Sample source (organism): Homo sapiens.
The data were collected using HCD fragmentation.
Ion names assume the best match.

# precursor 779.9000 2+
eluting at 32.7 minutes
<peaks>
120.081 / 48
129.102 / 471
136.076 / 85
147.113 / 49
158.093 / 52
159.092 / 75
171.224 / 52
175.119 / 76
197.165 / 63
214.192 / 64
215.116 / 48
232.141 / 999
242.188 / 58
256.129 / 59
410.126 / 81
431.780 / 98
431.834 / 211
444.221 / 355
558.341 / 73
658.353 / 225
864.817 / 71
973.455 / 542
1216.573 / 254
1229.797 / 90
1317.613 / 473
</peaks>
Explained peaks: 175.12 is y1 +R, 232.14 is y2 +G, 444.22 is y4 +PD, 658.35 is y6 +TL, 973.46 is y9 +GEE, 1216.57 is y11 +GW, 1317.61 is y12 +T, 242.19 is b2 +KI, 158.09 is y1-NH3, 215.12 is y2-NH3, 214.19 is a2, 159.09 is imm(W)
Proposed sequence: KITGWGEETLPDGR [near certain]
Formula: C68H107N19O23; Theoretical neutral mass: 1557.7787 Da; Precursor error: +4.3 ppm; Cleavages seen: 7 of 13; Protein match: Tubulointerstitial nephritis antigen-like (TINAGL1, Q9GZM7); Species: Homo sapiens; Order taken from the database: K1-I2, G4-W5, G6-E8, T9-L10, P11-D12